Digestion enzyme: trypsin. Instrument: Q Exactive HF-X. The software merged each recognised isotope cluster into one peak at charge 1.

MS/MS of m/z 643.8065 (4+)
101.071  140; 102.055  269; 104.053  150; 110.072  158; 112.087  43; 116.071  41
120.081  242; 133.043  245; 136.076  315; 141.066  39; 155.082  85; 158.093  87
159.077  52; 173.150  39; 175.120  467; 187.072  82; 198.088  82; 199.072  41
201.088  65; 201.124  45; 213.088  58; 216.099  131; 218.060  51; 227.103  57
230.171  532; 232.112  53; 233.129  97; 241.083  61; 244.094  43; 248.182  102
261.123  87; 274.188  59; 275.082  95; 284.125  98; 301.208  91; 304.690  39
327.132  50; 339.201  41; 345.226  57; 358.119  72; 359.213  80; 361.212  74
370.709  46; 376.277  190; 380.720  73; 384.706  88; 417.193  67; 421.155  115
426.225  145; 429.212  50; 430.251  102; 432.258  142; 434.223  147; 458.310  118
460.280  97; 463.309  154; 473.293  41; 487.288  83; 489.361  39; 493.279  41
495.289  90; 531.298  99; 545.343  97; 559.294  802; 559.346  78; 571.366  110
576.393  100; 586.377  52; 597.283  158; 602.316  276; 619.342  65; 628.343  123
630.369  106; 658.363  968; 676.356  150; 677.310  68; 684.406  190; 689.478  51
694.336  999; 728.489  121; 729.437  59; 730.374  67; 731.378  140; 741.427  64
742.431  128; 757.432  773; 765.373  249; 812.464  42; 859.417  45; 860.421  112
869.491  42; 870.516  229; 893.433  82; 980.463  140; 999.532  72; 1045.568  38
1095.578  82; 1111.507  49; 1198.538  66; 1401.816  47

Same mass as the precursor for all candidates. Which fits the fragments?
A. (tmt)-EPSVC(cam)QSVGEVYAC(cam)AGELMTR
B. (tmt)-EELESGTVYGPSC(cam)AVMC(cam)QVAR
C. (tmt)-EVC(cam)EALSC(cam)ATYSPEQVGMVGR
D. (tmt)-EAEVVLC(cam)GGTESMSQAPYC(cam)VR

It is D, (tmt)-EAEVVLC(cam)GGTESMSQAPYC(cam)VR. Matched fragment ions of the b and y series: 2 for A, 4 for B, 2 for C and 16 for D.

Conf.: 0.99
Interpreted peaks: 101.071 (immonium Q), 102.055 (immonium E), 104.053 (immonium M), 112.087 (immonium R-NH3), 133.043 (immonium C(cam)), 136.076 (immonium Y), 141.066 (int GT-H2O), 158.093 (y1-NH3), 159.077 (int GT), 175.120 (y1), 198.088 (int SQ-H2O), 201.088 (int AE), 216.099 (int SQ), 218.060 (int C(cam)G), 230.171 (whole tag), 233.129 (int PY-CO), 261.123 (int PY), 274.188 (y2), 275.082 (int C(cam)GG), 359.213 (b1), 417.193 (y3-NH3), 421.155 (int PYC(cam)), 430.251 (b2), 434.223 (y3), 531.298 (a3), 559.294 (b3), 597.283 (y4), 630.369 (a4), 658.363 (b4), 677.310 (y5-NH3), 694.336 (y5), 729.437 (a5), 757.432 (b5), 765.373 (y6), 870.516 (b6), 893.433 (y7), 980.463 (y8), 1111.507 (y9), 1198.538 (y10)